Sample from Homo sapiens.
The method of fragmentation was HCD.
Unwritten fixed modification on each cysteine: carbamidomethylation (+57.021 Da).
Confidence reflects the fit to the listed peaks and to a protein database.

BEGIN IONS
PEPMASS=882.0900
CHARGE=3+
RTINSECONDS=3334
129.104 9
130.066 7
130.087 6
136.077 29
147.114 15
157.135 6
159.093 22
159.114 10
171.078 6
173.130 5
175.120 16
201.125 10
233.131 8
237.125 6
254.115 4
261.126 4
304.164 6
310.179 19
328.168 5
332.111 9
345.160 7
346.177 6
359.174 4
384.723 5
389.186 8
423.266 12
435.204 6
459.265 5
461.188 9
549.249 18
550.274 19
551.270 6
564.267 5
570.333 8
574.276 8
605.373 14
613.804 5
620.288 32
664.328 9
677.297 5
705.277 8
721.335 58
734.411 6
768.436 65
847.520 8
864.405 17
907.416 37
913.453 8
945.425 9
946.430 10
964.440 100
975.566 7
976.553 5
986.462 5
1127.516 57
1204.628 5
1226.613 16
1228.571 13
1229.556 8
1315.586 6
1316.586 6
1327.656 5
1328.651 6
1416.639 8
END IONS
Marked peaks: 964.440 y(8) | 721.335 y(6) | 907.416 y(7) | 620.288 y(5) | 136.077 imm. Y | 159.093 imm. W | 549.249 y(4) | 175.120 y(1) | 201.125 internal-VT | 946.430 y(8)-H2O | 1416.639 y(12) | 345.160 internal-GWT | 304.164 y(2) | 435.204 y(3) | 1316.586 y(11) isotope | 1315.586 y(11) | 173.130 internal-VT-CO | 359.174 internal-WTA
Sequence: [Acetyl]-RLVTSPCCIVTSTYGWTANMER (high)
Modifications: acetylation on the N-terminus; Calculated mass: 2643.2244 Da; Protein match: Heat shock protein HSP 90-alpha (HSP90AA1, P07900); Taxon: Homo sapiens; Observed mass: 2643.248 Da; Residues the ladder does not order: R1-V10, S12-Y14